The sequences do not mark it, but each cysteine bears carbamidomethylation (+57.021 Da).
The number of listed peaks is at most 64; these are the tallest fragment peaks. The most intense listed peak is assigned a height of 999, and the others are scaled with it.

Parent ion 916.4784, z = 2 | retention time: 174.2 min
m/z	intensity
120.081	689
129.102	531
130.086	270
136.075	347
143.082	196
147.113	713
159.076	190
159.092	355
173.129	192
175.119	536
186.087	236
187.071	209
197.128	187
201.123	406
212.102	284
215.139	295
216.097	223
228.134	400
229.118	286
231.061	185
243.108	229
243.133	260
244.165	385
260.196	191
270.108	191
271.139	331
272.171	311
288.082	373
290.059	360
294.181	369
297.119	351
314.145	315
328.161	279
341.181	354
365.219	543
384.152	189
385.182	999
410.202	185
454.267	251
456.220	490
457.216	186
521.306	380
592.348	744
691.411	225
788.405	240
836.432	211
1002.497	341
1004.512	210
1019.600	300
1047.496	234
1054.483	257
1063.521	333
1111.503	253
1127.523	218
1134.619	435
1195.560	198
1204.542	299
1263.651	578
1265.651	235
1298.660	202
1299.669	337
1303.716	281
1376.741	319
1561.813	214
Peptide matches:
1. [Carbamyl]-VQGGALEDSQLVAGVAFK, high
Formula: C80H130N22O27
Monoisotopic mass: 1830.9476 Da
Share of listed intensity explained: 48%
Bonds covered: 14 of 17
Taxon: Homo sapiens
Ion assignments: b_4 385.182 | y_6 592.348 | y_1 147.113 | immonium F 120.081 | y_12 1263.651 | y_3 365.219 | y_1-H2O 129.102 | b_5 456.220 | y_11 1134.619 | internal VAG 228.134 | y_5 521.306 | y_2 294.181 | b_2 271.139 | y_13 1376.741 | internal QGGA 314.145 | y_10 1019.600 | b_3 328.161 | y_1-NH3 130.086 | internal GGA 186.087 | internal QGG 243.108 | y_7 691.411 | y_16 1561.813 | y_17-H2O++ 836.432 | b_1 143.082

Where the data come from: In terms of species, the sample is from Homo sapiens. Sample details: run type: fraction series; strain: HEK293; material: cells; dose: 250 µg peptide; fraction: 01. Peptides were produced with trypsin as the protease. The experiment used HCD for fragmentation.